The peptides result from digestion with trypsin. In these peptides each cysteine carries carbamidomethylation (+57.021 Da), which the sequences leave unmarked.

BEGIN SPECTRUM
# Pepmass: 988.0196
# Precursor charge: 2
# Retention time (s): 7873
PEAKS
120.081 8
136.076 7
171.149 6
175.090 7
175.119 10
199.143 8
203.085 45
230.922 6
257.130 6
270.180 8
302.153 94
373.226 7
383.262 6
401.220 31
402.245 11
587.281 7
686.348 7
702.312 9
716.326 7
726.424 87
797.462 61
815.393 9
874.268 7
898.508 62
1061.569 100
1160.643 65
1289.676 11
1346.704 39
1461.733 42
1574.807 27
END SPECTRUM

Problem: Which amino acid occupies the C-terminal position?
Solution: Arginine, i.e. R.

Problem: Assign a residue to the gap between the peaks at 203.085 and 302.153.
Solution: The distance between the peaks is 99.068, which fits the residue mass of valine (V), 99.068.

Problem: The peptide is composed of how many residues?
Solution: It has 18 residues.

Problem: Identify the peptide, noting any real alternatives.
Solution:
1) MAVVLDGEVYTAPNIVQR [99%]

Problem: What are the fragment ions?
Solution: 136.076 is Imm-Y, 171.149 is internal-VV-CO, 175.090 is a2+, 175.119 is y1+, 199.143 is internal-VV, 203.085 is b2+, 270.180 is internal-AVV, 302.153 is b3+, 373.226 is a4+, 383.262 is internal-AVVL, 401.220 is b4+, 402.245 is y3+, 686.348 is b7+, 726.424 is y6+, 797.462 is y7+, 815.393 is b8+, 898.508 is y8+, 1061.569 is y9+, 1160.643 is y10+, 1289.676 is y11+, 1346.704 is y12+, 1461.733 is y13+, 1574.807 is y14+

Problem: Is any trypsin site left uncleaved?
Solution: The peptide contains none.

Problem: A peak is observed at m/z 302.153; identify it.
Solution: mz=302.153; ion=b3+; description=the first 3 residues (MAV), charge 1+